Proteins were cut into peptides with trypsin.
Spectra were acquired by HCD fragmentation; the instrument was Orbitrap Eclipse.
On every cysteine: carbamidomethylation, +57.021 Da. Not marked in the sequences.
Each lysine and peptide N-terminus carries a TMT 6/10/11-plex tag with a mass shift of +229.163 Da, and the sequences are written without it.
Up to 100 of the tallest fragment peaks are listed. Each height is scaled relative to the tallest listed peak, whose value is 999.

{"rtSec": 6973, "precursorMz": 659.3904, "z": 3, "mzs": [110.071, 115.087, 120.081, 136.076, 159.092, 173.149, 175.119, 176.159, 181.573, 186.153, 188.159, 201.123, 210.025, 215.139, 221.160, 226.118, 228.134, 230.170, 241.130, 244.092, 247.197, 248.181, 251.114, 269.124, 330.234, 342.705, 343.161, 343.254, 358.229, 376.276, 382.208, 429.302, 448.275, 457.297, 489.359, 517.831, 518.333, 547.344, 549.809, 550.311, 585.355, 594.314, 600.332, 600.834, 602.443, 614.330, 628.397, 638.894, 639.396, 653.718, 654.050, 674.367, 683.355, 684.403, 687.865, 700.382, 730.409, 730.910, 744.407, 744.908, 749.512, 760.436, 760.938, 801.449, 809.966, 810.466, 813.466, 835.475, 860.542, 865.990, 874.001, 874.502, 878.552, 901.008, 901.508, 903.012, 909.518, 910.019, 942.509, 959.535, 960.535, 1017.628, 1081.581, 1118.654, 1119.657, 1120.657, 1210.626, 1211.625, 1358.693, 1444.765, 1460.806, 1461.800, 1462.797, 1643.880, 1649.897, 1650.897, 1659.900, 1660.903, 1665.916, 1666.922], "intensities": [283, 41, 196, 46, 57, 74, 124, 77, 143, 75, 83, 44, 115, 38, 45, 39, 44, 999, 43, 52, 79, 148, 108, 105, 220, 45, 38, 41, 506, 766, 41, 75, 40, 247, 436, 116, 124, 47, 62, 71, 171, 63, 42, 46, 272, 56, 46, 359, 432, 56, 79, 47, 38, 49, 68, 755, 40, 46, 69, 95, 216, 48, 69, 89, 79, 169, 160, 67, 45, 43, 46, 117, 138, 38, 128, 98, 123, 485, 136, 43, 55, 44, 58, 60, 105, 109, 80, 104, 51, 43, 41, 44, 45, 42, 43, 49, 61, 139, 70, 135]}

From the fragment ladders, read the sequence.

Charge 3+ and m/z 659.3904 put the neutral mass of the precursor at 1975.149 Da.

y series, read from the C-terminus, starting from water plus a proton (19.018):
y1 376.276: +357.258 = K(+229.16)
y2 489.359: +113.083 = L/I
y3 602.443: +113.084 = L/I
y4 749.512: +147.069 = F
y5 878.552: +129.040 = E
From the final y ion to the full peptide (MH+): 1097.60 = an unread stretch

b series read N-terminus first; origin at a proton (1.007):
b1 358.229: +357.222 = Q with the terminal +229.16
b2 457.297: +99.068 = V
b3 585.355: +128.058 = Q
b4 700.382: +115.027 = D
b5 813.466: +113.084 = L/I
b6 942.509: +129.043 = E

Joining the ladders at b 942.509 and y 878.552: 156.10 = R

Result: QVQDLEREFLIK, 1975.151 Da (calculated). The masses do not tell L from I, so that choice is not read from the ladders.

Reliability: secure
Matched peaks: tag ion 230.170, y1 376.276, b4 700.382, b1 358.229, y2 489.359, y8^2 isotope 639.396, y8^2 638.894, y3 602.443, b2 457.297, a1 330.234, y4 749.512, imm(F) 120.081, b3 585.355, b5 813.466, y5 878.552, b6 942.509, y6^2 isotope 518.333, y6^2 517.831, b8-NH3 isotope 1211.625, b10^2 isotope 744.908, b8-NH3 1210.626, y11^2 809.966, precursor-NH3^3 isotope 654.050, a2 429.302, b7^2 isotope 550.311, y10^2 isotope 760.938, b10^2 744.407, b9^2 687.865, b7^2 549.809, b7-NH3 1081.581, b8^2 614.330, precursor-NH3^3 653.718, int. QD 244.092, y10^2 760.436, y5-H2O 860.542, y6-NH3 1017.628, int. VQ 228.134, b4-NH3 683.355, int. VQD 343.161